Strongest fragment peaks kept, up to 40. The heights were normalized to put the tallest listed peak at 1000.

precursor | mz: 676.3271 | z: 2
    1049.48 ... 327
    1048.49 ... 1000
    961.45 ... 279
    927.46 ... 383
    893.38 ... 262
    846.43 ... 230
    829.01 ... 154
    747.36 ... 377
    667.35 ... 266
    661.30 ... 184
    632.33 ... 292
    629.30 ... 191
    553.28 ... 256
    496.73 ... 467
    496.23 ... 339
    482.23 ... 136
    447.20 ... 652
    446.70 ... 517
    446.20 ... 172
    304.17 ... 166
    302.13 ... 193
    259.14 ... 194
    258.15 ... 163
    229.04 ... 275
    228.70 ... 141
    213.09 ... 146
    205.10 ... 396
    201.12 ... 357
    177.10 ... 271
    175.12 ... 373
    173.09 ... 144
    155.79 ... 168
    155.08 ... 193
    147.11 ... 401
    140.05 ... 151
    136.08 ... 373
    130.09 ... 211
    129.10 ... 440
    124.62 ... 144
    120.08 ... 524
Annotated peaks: 120.08 immonium F, 175.12 y1, 177.10 a2, 205.10 b2, 302.13 VSD internal, 304.17 b3, 632.33 y5, 747.36 y6, 846.43 y7, 961.45 b9, 1048.49 b10
Candidates, best first:
1) GFVSDVDIQSER (confident)
Formula: C57H90N16O22
Mass error: -1.4 ppm
Backbone bonds with an ion: 8 of 11
Protein: Sphingosine kinase 2 (SPHK2, Q9NRA0)
Organism: Homo sapiens
Stretches of unproven order: G1-F2, S4-D5, I8-Q9

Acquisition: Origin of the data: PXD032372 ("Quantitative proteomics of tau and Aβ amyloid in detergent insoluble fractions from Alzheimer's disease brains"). Sample organism: Homo sapiens. Sample conditions: material: frontal cortex; clinical group: Alzheimer's disease. For digestion, trypsin was used. Fragmentation: HCD; instrument: Orbitrap Eclipse.